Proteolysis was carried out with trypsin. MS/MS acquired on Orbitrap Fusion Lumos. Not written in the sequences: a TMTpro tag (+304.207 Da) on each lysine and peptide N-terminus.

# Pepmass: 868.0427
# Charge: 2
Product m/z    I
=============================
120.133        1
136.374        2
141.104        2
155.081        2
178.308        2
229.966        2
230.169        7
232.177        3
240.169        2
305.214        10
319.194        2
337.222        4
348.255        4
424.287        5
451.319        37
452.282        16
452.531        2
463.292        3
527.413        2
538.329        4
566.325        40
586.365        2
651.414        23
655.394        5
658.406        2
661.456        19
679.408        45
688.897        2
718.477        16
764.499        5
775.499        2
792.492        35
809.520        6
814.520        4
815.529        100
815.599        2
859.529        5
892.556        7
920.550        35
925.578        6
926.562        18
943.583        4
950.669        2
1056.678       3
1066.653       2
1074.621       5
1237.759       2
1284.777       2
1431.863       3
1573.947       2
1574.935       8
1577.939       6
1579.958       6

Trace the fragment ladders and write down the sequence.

The neutral mass calculated from the precursor m/z 868.0427 and charge 2+ is 1734.071 Da.

y series | from C-terminus | start H2O + H+ (19.018):
y1 451.319: +432.301 = K(+304.21)
y3 661.456: +210.137 = a gap, perhaps L/I + P
y4 718.477: +57.021 = G
y5 815.529: +97.052 = P
y6 943.583: +128.054 = Q
y7 1056.678: +113.095 = L/I
The last y ion falls 678.40 short of MH+, which corresponds to an unresolved gap

For the b series, read from the N-terminus and start from a proton (1.007):
b1 452.282: +451.275 = F with the terminal +304.21
b2 566.325: +114.043 = N
b3 679.408: +113.083 = L/I
b4 792.492: +113.084 = L/I
b5 920.550: +128.058 = Q
b7 1074.621: +154.071 = a gap, perhaps G + P
From the end of the b ladder to the whole peptide (MH+, less water): 642.45 = an unresolved gap

From these steps alone: FNLLQPG[210.137 Da]K. L = Leu or Ile.

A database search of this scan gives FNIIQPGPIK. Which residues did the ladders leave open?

210.137: PI, 210.137 by calculation
Total: 1734.069 Da calculated, 1734.071 Da from the precursor.

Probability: 99%
Peaks accounted for: 155.08: internal PG; 305.21: whole tag; 424.29: a_1; 451.32: y_1; 452.28: b_1; 538.33: a_2; 566.33: b_2; 651.41: a_3; 661.46: y_3; 679.41: b_3; 718.48: y_4; 764.50: a_4; 792.49: b_4; 815.53: y_5; 859.53: parent-NH3++; 892.56: a_5; 920.55: b_5; 926.56: y_6-NH3; 943.58: y_6; 1056.68: y_7; 1074.62: b_7